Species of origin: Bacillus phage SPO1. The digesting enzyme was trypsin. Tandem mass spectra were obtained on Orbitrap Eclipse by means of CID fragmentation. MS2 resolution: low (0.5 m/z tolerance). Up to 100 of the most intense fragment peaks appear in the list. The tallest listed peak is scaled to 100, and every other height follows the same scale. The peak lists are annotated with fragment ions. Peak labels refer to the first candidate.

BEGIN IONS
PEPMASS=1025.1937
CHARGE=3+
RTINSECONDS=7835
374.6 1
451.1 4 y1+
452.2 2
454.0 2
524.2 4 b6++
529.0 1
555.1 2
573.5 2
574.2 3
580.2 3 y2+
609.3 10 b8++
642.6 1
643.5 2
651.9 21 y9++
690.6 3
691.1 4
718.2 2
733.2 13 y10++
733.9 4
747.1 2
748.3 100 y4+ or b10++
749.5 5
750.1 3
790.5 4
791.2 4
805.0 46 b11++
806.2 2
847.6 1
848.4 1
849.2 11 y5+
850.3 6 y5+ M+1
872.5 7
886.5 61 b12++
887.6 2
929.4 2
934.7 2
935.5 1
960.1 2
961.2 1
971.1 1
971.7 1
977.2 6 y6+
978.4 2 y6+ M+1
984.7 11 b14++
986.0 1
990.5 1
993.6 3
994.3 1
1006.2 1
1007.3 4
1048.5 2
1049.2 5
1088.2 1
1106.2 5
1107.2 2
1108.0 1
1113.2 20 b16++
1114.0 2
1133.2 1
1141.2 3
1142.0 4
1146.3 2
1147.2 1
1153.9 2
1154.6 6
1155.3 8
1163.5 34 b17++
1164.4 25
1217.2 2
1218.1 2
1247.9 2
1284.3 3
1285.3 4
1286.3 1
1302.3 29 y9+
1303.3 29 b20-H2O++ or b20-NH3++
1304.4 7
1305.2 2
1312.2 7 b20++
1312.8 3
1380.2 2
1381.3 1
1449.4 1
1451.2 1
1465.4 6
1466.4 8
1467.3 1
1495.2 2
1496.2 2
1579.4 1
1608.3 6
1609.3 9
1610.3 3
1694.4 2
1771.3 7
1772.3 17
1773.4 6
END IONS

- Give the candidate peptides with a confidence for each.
  [+304.2071]-SHPYEEVAYDIYPVEQTPAEK[+304.2071]
Confidence in the match: very high, 99%

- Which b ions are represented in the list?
  b6, b8, b11, b12, b14, b16, b17 and b20.

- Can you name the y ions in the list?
  y1, y2, y5, y6, y9 and y10.

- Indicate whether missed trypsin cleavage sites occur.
  None.